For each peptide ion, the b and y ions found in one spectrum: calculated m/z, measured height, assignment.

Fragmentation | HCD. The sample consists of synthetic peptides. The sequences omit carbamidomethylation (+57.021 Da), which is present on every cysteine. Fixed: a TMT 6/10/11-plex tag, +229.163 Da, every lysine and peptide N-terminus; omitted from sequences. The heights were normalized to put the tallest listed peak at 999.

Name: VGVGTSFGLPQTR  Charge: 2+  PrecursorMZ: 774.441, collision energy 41
<175.119, 721> (y1)
<276.167, 185> (y2)
<329.239, 700> (b1)
<386.260, 896> (b2)
<404.225, 21> (y3)
<485.328, 443> (b3)
<501.278, 773> (y4)
<542.350, 268> (b4)
<614.362, 103> (y5)
<643.398, 227> (b5)
<671.383, 206> (y6)
<730.430, 453> (b6)
<818.452, 155> (y7)
<877.498, 278> (b7)
<905.484, 196> (y8)
<934.520, 999> (b8)
<1006.532, 103> (y9)
<1047.604, 247> (b9)
<1063.553, 453> (y10)
<1162.621, 103> (y11)
<1219.643, 679> (y12)

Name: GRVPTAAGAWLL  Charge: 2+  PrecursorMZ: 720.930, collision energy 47
<132.102, 50> (y1)
<245.186, 110> (y2)
<287.192, 50> (b1)
<406.253, 180> (b6(2+))
<441.772, 280> (b7(2+))
<443.293, 390> (b2)
<470.282, 999> (b8(2+))
<505.801, 240> (b9(2+))
<542.361, 80> (b3)
<598.841, 40> (b10(2+))
<740.462, 40> (b5)
<811.499, 60> (b6)
<882.536, 50> (b7)
<939.557, 330> (b8)
<1010.594, 170> (b9)

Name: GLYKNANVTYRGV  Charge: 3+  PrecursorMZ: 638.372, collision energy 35
<118.086, 40> (y1)
<175.108, 110> (y2)
<287.192, 150> (b1)
<331.209, 70> (y3)
<400.276, 220> (b2)
<460.802, 230> (b4(2+))
<494.272, 80> (y4)
<517.824, 350> (b5(2+))
<553.342, 340> (b6(2+))
<563.339, 100> (b3)
<595.320, 230> (y5)
<610.364, 999> (b7(2+))
<659.898, 490> (b8(2+))
<675.888, 110> (y10(2+))
<694.388, 110> (y6)
<710.422, 490> (b9(2+))
<757.420, 160> (y11(2+))
<791.953, 210> (b10(2+))
<808.431, 150> (y7)
<813.962, 70> (y12(2+))
<993.511, 140> (y9)